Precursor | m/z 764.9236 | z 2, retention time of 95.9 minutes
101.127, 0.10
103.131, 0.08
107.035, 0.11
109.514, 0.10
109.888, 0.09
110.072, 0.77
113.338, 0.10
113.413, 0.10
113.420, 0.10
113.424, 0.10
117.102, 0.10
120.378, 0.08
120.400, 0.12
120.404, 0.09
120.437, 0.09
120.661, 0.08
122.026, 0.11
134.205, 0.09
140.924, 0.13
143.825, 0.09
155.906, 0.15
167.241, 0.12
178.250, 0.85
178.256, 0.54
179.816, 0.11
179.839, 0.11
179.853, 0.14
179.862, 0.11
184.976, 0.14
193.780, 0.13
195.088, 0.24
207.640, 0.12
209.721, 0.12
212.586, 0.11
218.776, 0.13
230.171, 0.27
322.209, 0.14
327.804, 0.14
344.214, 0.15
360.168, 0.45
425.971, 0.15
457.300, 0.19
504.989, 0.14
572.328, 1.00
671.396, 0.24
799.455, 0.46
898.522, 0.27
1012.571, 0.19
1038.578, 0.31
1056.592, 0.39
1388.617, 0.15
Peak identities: y3 = 360.168, b1 = 344.214, b2 = 457.300, b3 = 572.328, b4 = 671.396, b5 = 799.455, b6 = 898.522, b8 = 1056.592, b8-H2O = 1038.578, internal HG = 195.088, immonium H = 110.072, cleaved tag = 230.171
Best hit: [TMT6plex]-NIDVQVGTIHGF
Certainty: 99%
Molecular formula: C66[13C]4H110N17[15N]O20
Calculated mass: 1527.8248 Da
Mass error: +5.1 ppm
Matched intensity: 46%
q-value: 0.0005
Measured neutral mass: 1527.833 Da

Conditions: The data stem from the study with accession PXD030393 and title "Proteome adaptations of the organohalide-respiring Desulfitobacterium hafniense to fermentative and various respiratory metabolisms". The sample comes from Desulfitobacterium hafniense DCB-2. Conditions of this sample: strain: DCB-2; material: cells; extract: OFF-Gel peptide fraction; fraction: 04. Digested with trypsin. Mass spectrometer Orbitrap Fusion Lumos, fragmentation HCD.